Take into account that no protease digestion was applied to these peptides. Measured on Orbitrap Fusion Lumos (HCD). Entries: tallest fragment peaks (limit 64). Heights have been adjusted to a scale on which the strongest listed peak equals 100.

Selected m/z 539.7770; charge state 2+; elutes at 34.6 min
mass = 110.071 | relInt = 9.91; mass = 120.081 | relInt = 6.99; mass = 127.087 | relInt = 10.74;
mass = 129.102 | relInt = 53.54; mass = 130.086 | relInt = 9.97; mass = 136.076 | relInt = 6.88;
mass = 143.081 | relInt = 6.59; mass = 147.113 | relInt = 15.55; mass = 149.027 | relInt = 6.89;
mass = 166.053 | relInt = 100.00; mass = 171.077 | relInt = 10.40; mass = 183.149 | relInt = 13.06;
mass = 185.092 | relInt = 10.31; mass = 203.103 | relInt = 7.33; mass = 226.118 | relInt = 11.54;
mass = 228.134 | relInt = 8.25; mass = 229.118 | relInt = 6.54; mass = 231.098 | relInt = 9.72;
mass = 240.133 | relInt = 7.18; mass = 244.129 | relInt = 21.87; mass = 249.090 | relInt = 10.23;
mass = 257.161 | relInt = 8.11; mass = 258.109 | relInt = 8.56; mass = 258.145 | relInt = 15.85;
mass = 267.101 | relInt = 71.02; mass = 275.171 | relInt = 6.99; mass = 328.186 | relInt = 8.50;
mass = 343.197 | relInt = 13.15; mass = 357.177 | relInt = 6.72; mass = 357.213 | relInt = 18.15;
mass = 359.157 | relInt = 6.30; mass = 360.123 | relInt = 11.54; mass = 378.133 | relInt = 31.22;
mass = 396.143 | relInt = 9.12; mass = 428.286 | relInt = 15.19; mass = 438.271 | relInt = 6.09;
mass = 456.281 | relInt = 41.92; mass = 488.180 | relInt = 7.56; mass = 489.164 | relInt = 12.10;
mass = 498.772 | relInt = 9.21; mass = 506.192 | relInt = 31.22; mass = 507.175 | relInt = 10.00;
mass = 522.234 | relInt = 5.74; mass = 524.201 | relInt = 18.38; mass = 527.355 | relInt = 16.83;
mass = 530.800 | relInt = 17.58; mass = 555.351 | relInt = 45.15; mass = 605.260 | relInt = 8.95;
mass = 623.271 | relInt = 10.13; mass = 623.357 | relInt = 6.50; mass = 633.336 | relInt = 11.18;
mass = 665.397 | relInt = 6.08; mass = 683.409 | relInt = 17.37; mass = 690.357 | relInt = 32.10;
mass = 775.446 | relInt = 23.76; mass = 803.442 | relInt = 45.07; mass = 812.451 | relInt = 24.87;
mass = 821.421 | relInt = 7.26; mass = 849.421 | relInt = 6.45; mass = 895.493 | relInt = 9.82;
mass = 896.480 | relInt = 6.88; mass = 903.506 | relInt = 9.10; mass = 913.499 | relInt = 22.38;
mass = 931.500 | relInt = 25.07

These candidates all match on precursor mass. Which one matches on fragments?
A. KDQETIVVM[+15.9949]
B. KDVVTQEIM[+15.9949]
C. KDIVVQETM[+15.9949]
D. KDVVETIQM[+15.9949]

KDIVVQETM[+15.9949], candidate C. In terms of matched b and y ions, the counts are 3 for A, 4 for B, 12 for C and 4 for D.

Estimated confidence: secure
What each peak is: 166.053 y1; 267.101 y2; 555.351 b5; 456.281 b4; 378.133 y3-H2O; 506.192 y4-H2O; 812.451 b7; 913.499 b8; 244.129 b2; 524.201 y4; 357.213 b3; 683.409 b6; 527.355 a5; 428.286 a4; 226.118 b2-H2O; 249.090 y2-H2O; 623.271 y5; 507.175 y4-NH3; 895.493 b8-H2O; 231.098 int ET; 396.143 y3; 605.260 y5-H2O; 258.109 int QE; 328.186 int DIV; 228.134 int VQ; 203.103 y2-CH4SO; 896.480 b8-NH3; 357.177 int VQE; 229.118 int DI; 359.157 int QET; 438.271 b4-H2O; 665.397 b6-H2O